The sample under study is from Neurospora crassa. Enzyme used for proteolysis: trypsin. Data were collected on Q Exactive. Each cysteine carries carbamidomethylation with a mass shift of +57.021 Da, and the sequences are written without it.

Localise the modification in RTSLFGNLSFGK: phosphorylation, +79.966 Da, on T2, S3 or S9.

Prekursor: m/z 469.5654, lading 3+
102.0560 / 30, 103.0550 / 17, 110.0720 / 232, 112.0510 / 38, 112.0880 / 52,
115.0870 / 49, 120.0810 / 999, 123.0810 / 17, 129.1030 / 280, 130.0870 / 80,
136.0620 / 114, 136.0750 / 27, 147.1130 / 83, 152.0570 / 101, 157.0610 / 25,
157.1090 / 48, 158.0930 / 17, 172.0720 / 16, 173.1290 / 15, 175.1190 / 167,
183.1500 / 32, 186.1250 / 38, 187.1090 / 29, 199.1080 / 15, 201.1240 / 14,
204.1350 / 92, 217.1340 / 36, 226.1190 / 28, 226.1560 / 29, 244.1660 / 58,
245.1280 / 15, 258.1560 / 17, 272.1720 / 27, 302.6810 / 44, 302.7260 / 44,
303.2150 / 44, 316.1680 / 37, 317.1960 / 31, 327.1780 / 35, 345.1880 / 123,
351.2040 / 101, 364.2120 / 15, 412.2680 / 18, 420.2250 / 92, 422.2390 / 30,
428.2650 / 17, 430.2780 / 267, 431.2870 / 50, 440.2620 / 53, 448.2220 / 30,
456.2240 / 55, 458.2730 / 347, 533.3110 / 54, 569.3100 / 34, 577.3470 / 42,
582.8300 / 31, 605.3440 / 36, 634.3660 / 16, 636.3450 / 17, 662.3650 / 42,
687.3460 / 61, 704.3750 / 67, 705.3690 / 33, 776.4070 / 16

S9 accounts for b3 at 345.1880, b4 at 458.2730 and b6 at 662.3650, which S3 cannot do. S9, not T2, is consistent with b3 at 345.1880, b4 at 458.2730 and b6 at 662.3650. The modified site is S9, giving RTSLFGNLS(+79.97)FGK.

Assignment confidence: 99%
Assignments: immonium R-NH3 112.0880, immonium F 120.0810, y1-H2O 129.1030, y1-NH3 130.0870, y1 147.1130, int GN 172.0720, int SL-CO 173.1290, y2-H2O 186.1250, y2-NH3 187.1090, int SL 201.1240, y2 204.1350, b2 258.1560, a3 317.1960, b3-H2O 327.1780, b3 345.1880, y3 351.2040, y4-H3PO4 420.2250, a4 430.2780, b4-H2O 440.2620, b4 458.2730, y5-H3PO4 533.3110, a5 577.3470, b5 605.3440, a6 634.3660, b6 662.3650, y7-H3PO4 704.3750, b7 776.4070